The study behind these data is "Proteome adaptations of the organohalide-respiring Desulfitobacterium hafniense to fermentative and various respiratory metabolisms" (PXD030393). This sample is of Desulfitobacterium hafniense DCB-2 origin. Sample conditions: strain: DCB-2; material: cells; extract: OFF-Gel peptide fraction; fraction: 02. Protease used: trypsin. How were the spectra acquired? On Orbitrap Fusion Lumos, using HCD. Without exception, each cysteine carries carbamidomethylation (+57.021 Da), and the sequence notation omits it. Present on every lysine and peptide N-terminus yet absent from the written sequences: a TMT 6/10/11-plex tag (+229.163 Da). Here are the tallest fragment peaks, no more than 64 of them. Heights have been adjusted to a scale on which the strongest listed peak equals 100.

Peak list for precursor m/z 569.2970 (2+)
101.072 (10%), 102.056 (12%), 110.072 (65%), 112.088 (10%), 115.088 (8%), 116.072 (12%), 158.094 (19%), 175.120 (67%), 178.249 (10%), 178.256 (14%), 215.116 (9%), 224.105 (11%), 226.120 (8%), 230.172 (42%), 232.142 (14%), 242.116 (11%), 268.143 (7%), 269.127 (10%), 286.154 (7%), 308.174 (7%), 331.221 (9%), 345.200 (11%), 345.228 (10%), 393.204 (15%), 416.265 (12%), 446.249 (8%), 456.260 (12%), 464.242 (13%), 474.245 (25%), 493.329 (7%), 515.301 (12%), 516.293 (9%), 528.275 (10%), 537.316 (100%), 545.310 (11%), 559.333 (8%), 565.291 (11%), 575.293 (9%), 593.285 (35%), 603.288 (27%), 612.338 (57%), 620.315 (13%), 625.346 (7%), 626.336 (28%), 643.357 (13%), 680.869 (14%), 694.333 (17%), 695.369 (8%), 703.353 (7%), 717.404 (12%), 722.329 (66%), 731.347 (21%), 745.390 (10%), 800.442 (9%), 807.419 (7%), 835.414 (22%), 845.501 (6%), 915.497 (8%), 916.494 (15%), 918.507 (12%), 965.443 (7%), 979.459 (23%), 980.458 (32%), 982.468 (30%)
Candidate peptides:
#1 M[Dioxidation]AEELQR	probable
Elemental formula: C43[13C]4H81N12[15N]O17S
Monoisotopic mass: 1136.5699 Da
Precursor mass error: +8.4 ppm
Matched intensity: 33%
Backbone bonds with an ion: 6 of 6
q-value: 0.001
Source protein: Methyl-accepting chemotaxis sensory transducer (Dhaf_2112, B8FS10)
Position in protein: 558-564
Assigned peaks: y1 175.120 | b4 722.329 | intact tag 230.172 | b3 593.285 | b5 835.414 | y1-NH3 158.094 | a4 694.333 | b1 393.204 | b2 464.242 | y3 416.265 | imm(E) 102.056 | a3 565.291 | y4 545.310 | imm(Q) 101.072 | imm(R-NH3) 112.088 | y6 745.390 | y2-NH3 286.154 | a5 807.419